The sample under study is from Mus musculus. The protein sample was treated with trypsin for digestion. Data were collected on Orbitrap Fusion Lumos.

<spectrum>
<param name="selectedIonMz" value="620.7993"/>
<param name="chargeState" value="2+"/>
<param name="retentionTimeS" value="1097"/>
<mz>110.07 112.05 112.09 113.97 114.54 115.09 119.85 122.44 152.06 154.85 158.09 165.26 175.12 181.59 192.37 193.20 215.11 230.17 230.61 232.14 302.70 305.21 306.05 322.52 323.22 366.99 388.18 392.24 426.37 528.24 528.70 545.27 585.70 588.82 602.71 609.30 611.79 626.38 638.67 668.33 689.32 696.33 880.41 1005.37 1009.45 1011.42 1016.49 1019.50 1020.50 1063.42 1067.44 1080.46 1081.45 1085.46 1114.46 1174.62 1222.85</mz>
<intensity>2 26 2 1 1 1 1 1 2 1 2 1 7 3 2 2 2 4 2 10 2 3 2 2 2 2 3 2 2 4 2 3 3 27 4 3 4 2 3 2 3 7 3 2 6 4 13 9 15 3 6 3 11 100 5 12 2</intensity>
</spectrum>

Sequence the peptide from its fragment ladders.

The 2+ precursor ion, m/z 620.7993, has neutral mass 1239.584 Da.

y ladder, read from the C-terminal end, beginning with water plus a proton (19.018):
y1 175.12: +156.10 = R
y2 232.14: +57.02 = G
y ion 545.27: +313.13 = an open gap
y ion 689.32: +144.05 = a gap (could be G + S, in either order)
How far from the last y ion to MH+? 551.27 = a gap (could be C(+57.02) + S, after taking off the terminal +304.21, in either order)

b-ion ladder, read starting at the N-terminus, from a single proton (1.007):
b1 392.24: +391.23 = S with the terminal +304.21
b3 609.30: +217.06 = a gap (could be C(+57.02) + G, in either order)
b4 696.33: +87.03 = S
b6 880.41: +184.08 = a gap (could be P + S, in either order)
b7 1009.45: +129.04 = E
MH+ minus water minus the last b ion: 213.13 = a gap (could be G + R, or N + V, in either order)

Across the two ladders, b 392.24 to the complement of y 689.32: 160.04 = C(+57.02)
Across the two ladders, b 609.30 to the complement of y 689.32: 57.02 = G

That gives [+304.2071]-SC[+57.0215]GS<184.08>EGR; these steps do not settle the rest.

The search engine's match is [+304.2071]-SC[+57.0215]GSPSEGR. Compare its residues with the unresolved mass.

184.08 = PS (calculated 184.085)
Whole peptide: calculated 1239.584 Da, measured 1239.584.

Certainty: secure
Assignments: y2 at 232.14, y1 at 175.12, b4 at 696.33, b7 at 1009.45, y5-NH3 at 528.24, parent-H2O^2 at 611.79, y7 at 689.32, cleaved tag at 305.21, b6 at 880.41, b3 at 609.30, y5 at 545.27, b1 at 392.24, a4 at 668.33, y1-NH3 at 158.09, imm. R-NH3 at 112.09, y2-NH3 at 215.11